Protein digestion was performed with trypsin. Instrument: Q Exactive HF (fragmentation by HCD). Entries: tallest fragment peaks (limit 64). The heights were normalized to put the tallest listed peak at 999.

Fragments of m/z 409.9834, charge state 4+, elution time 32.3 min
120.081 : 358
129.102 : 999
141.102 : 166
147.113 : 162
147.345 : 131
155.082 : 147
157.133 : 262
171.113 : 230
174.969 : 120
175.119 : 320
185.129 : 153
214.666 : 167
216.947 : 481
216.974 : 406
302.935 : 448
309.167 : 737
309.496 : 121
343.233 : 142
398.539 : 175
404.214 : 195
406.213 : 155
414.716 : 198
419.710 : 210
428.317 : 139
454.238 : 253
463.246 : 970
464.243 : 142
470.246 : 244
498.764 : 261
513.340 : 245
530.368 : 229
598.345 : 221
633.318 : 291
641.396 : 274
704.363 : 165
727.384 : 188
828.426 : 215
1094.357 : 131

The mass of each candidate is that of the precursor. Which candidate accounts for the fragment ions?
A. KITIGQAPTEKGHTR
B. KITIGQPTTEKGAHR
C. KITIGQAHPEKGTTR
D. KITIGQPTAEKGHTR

Candidate A, KITIGQAPTEKGHTR. Match counts for b and y ions: 12 for A, 5 for B, 7 for C and 8 for D.

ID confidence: firm
Peak assignments: 175.119 is y1, 470.246 is y4, 598.345 is y5, 727.384 is y6, 828.426 is y7, 414.716 is y7^2, 463.246 is y8^2, 309.167 is y8^3, 498.764 is y9^2, 343.233 is b3, 513.340 is b5, 641.396 is b6, 454.238 is y8-H2O^2, 171.113 is IG internal